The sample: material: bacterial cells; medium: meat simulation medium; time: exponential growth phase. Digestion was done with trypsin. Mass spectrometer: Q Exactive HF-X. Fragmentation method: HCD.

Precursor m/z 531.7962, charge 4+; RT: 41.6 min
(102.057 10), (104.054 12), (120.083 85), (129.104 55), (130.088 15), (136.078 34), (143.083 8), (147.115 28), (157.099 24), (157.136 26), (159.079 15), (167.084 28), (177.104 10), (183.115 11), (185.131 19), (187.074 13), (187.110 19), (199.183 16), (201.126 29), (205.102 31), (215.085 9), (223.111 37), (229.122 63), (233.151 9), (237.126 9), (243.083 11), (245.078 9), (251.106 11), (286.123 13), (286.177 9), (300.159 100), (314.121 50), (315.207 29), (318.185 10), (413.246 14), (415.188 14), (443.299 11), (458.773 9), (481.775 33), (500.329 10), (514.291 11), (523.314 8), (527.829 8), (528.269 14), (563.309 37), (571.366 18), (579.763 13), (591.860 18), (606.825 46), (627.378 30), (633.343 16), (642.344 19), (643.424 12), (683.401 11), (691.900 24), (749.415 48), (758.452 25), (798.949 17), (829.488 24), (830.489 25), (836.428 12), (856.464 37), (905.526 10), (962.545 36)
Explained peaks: {"147.115": "y1 +K", "443.299": "y4 +PAK", "500.329": "y5 +G", "571.366": "y6 +A", "527.829": "y10^2", "591.860": "y11^2 +Q", "627.378": "y12^2 +A", "691.900": "y13^2 +E", "749.415": "y14^2 +D", "798.949": "y15^2 +V", "856.464": "y16^2 +D", "229.122": "b2 +ID", "300.159": "b3 +A", "413.246": "b4 +L", "528.269": "b5 +D", "129.104": "y1-H2O", "130.088": "y1-NH3", "201.126": "a2", "415.188": "internal DALD", "102.057": "immonium E"}
Leading candidate: IDALDVDEAQDRVIAGPAKK, 0.99
Elemental formula: C91H154N26O32 | Error: +15.7 ppm | Intensity explained: 38% | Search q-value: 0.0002 | Residues whose order the peaks leave open: I1-D2, D11-I14, P17-K19